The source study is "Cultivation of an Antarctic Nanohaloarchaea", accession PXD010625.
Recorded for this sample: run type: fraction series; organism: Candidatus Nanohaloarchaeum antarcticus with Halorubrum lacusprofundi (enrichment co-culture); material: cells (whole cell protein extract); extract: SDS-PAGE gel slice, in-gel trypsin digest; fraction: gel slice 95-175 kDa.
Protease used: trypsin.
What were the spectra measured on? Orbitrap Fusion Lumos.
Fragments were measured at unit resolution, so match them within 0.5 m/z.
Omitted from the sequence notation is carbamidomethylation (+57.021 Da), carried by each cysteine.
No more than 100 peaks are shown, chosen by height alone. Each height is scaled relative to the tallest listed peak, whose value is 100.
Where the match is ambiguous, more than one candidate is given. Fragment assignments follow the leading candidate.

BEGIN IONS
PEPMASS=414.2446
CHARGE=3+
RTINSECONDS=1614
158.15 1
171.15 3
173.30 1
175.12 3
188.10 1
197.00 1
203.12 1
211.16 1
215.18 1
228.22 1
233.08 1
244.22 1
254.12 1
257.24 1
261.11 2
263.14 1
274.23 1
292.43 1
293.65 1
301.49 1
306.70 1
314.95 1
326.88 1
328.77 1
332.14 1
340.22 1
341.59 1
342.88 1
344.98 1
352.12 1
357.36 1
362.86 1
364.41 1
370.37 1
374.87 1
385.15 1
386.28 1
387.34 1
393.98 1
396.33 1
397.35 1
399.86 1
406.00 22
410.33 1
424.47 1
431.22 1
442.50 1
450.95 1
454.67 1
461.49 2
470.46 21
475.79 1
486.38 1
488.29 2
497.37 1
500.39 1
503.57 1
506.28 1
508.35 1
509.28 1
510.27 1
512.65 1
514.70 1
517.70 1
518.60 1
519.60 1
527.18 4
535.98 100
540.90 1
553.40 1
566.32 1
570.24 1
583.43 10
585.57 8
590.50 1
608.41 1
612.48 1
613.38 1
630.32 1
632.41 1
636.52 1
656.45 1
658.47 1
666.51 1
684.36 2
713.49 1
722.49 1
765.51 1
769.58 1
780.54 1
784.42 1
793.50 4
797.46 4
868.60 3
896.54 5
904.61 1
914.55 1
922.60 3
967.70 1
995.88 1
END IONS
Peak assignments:
y(1): 175.12
y(5): 583.43
y(7)²⁺: 406.00
y(8)²⁺: 470.46
y(9)²⁺: 535.98
y(10)²⁺: 585.57
b(2): 171.15
b(8): 868.60
y(7)-NH3: 793.50
y(8)-NH3: 922.60
y(8)-H2O²⁺: 461.49
Rank 1: AVMEARPIVVR
Certainty: 99%
Lower-ranked matches: -
Formula: C54H97N17O14S; Precursor mass error: -0.2 ppm; Matched intensity: 75%; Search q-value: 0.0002; Observed mass: 1239.712 Da